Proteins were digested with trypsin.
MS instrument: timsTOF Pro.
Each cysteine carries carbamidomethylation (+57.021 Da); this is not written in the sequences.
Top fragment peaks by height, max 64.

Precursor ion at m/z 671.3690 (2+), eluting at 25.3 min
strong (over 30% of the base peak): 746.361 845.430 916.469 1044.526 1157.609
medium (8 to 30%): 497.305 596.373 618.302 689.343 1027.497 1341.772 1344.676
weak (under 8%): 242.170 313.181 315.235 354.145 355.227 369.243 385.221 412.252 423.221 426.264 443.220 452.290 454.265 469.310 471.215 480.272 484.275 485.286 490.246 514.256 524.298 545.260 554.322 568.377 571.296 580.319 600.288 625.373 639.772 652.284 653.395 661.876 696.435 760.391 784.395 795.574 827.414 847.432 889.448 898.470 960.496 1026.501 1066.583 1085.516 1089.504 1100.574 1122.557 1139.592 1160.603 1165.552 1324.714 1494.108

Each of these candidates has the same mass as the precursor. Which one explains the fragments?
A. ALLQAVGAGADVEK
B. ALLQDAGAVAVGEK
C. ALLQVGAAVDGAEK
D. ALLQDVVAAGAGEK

A

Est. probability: 99%
Labelled peaks:
746.36 y8
916.47 y10
845.43 y9
1044.53 y11
1157.61 y12
618.30 y6
497.31 b5
689.34 y7
1027.50 y11-17
596.37 b6
426.26 b4
469.31 a5
653.40 b7
1139.59 y12-18
490.25 y4
568.38 a6
514.26 y11-17(2+)
1066.58 b12
827.41 y9-18
423.22 y9(2+)
412.25 int. LQAV